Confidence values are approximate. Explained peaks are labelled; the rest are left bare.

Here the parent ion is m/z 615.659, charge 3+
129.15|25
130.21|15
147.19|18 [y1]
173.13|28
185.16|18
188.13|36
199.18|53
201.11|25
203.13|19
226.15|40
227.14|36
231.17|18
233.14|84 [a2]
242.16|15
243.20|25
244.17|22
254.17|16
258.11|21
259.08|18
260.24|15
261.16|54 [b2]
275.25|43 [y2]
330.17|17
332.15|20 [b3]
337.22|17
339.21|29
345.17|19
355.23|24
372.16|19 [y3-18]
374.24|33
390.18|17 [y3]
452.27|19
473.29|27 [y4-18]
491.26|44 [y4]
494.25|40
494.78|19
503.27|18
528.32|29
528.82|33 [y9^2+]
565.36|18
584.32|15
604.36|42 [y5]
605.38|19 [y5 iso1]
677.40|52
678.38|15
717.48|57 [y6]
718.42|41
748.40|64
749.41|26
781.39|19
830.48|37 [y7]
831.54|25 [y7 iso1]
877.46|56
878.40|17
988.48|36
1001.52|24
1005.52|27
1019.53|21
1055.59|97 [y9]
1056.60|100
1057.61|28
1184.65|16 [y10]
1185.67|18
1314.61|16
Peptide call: MEASLEEPQILITDKK - secure
PTMs: none
Explained intensity: 33%
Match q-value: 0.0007
Protein: Chaperonin GroEL 2 (groEL2, Q10WQ4)
Location: 210-225
Taxon: Trichodesmium erythraeum
Observed mass: 1843.955 Da

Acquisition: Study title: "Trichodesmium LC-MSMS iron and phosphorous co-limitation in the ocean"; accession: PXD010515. Sample: Trichodesmium erythraeum IMS101. Conditions of this sample: strain: IMS101. Protease for the digest: trypsin. The mass spectrometer used for acquisition was Orbitrap Fusion. Low-resolution MS/MS; allow 0.5 m/z on fragment masses.